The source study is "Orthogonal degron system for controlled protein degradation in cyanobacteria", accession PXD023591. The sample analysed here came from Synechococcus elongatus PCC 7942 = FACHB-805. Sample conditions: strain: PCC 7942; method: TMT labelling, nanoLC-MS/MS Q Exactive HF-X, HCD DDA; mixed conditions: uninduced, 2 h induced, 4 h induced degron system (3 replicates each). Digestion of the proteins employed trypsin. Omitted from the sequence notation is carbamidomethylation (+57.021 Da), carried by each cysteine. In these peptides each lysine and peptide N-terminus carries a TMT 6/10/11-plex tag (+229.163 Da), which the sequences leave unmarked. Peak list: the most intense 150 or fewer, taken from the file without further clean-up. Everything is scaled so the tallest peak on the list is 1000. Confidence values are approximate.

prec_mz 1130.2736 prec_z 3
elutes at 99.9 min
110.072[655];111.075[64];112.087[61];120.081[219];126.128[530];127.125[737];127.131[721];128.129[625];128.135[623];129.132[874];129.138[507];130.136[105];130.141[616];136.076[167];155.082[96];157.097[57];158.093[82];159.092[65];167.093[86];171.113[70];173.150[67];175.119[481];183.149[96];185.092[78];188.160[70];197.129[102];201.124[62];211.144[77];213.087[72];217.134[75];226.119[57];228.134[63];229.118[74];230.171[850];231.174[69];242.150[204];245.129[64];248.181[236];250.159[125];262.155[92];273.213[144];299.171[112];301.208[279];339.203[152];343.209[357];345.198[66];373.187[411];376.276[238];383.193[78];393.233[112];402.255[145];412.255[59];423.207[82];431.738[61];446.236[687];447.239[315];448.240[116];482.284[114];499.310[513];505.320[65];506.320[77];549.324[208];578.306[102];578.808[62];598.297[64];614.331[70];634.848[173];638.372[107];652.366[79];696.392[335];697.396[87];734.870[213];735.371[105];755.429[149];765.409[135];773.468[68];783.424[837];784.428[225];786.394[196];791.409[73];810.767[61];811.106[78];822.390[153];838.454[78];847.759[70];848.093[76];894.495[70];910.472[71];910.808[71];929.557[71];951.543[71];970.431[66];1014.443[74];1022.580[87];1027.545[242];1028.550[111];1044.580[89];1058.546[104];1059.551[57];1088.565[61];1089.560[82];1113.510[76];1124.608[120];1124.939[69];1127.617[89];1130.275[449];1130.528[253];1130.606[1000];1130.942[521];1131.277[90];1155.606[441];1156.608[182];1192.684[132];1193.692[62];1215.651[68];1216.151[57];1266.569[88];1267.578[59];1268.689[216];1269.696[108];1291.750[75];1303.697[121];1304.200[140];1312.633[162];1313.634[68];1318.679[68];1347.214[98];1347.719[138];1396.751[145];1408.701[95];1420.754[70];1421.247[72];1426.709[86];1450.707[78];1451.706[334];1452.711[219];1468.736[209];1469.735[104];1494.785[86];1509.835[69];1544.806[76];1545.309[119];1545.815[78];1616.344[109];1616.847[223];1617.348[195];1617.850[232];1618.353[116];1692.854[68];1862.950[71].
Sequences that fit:
#1 ATFFSPFQIQLGLGAIPLQVGEACDRPAR, probability 99%
Elemental formula: C151[13C]4H243N40[15N]O42S
Intensity explained: 69%
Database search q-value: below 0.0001
Matched peaks: {"1130.606": "parent^3 iso1", "129.132": "tag reporter", "230.171": "tag ion", "783.424": "b5", "127.125": "tag reporter", "127.131": "tag reporter", "128.129": "tag reporter", "128.135": "tag reporter", "130.141": "tag reporter", "126.128": "tag reporter", "1130.942": "parent^3 iso2", "499.310": "y4", "129.138": "tag reporter", "175.119": "y1", "1130.275": "parent^3", "1155.606": "b8", "373.187": "internal-PFQ", "343.209": "y3", "696.392": "b4", "1451.706": "y13-NH3", "301.208": "b1", "1027.545": "b7", "784.428": "b5 iso1", "120.081": "imm. F", "1452.711": "y13-NH3 iso1", "1268.689": "b9", "734.870": "y13^2", "1468.736": "y13", "549.324": "b3", "242.150": "internal-QI", "1156.608": "b8 iso1", "339.203": "internal-PLQ", "755.429": "a5", "402.255": "b2", "1396.751": "b10", "273.213": "a1", "1304.200": "y24^2 iso1", "1347.719": "y25^2 iso1", "765.409": "b5-H2O", "250.159": "y4^2", "1303.697": "y24^2", "1124.608": "parent-NH3^3", "1545.309": "y28^2 iso1", "482.284": "y4-NH3", "299.171": "internal-QLG", "1028.550": "b7 iso1", "1269.696": "b9 iso1", "130.136": "tag reporter", "735.371": "y13^2 iso1", "1469.735": "y13 iso1", "1347.214": "y25^2", "183.149": "internal-IP-CO", "1131.277": "parent^3 iso3", "1127.617": "a8", "697.396": "b4 iso1", "158.093": "y1-NH3", "423.207": "y7^2", "185.092": "internal-SP", "1545.815": "y28^2 iso2", "211.144": "internal-IP", "1113.510": "y10-NH3", "1544.806": "y28^2", "217.134": "internal-PF-CO", "1014.443": "y9-NH3", "791.409": "y14^2", "1421.247": "y26^2 iso1", "1862.950": "y18-NH3", "614.331": "internal-PFQIQ", "171.113": "internal-LG", "1420.754": "y26^2", "1509.835": "b11", "231.174": "tag ion iso1", "1124.939": "parent-NH3^3 iso1", "1692.854": "y16-NH3", "245.129": "internal-PF", "228.134": "internal-QV", "112.087": "imm. R-NH3", "412.255": "internal-IQLG", "157.097": "internal-VG"}